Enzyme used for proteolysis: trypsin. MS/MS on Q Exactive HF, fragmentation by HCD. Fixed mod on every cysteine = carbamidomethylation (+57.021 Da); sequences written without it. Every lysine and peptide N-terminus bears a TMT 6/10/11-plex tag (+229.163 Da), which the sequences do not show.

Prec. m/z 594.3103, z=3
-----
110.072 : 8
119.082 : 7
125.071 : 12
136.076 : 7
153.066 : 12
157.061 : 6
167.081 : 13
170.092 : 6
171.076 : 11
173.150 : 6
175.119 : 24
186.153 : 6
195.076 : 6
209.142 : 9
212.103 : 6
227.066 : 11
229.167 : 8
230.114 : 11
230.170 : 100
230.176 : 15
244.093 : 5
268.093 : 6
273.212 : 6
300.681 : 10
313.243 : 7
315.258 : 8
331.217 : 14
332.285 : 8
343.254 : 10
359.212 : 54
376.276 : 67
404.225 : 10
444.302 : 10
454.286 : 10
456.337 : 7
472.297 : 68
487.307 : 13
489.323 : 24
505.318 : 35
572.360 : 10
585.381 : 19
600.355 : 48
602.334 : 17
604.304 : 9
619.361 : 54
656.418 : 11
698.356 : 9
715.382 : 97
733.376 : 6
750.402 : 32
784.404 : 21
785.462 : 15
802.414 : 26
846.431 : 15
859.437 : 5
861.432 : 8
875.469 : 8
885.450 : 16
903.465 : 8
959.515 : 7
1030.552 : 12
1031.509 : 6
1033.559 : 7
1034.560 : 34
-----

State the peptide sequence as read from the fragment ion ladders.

Charge 3+ and m/z 594.3103 put the neutral mass of the precursor at 1779.909 Da.

From a start of water plus a proton (19.018), the y ions read from the C-terminal end:
y1 376.276: +357.258 = K(+229.16)
y2 505.318: +129.042 = E
y3 619.361: +114.043 = N
y4 750.402: +131.041 = M
What remains between the final y ion and the whole peptide (MH+)? 1030.51 = an unread stretch

b ions read from the N-terminal end; the starting point is a proton (1.007):
b1 359.212: +358.205 = E with the terminal +229.16
b2 472.297: +113.085 = L/I
b3 600.355: +128.058 = Q
b4 715.382: +115.027 = D
b5 802.414: +87.032 = S
b6 903.465: +101.051 = T

The complement of y 750.402 lies 128.06 from b 903.465: Q

The peptide matched here is ELQDSTQMNEK; its mass is calculated as 1779.908 Da. The masses do not tell L from I, so that choice is not read from the ladders.

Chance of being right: 99%
Assignments: 212.103 [internal TQ-H2O], 230.114 [internal TQ], 230.170 [tag ion], 244.093 [internal QD], 331.217 [a1], 359.212 [b1], 376.276 [y1], 444.302 [a2], 454.286 [b2-H2O], 472.297 [b2], 487.307 [y2-H2O], 505.318 [y2], 572.360 [a3], 600.355 [b3], 602.334 [y3-NH3], 619.361 [y3], 698.356 [b4-NH3], 715.382 [b4], 733.376 [y4-NH3], 750.402 [y4], 784.404 [b5-H2O], 802.414 [b5], 861.432 [y5-NH3], 875.469 [a6], 885.450 [b6-H2O], 903.465 [b6]
Likely interfering peptide: LLEAETQR (2+), giving 175.119 [y1], 404.225 [y3], 456.337 [b2], 585.381 [b3], 604.304 [y5], 656.418 [b4], 785.462 [b5], 846.431 [y7]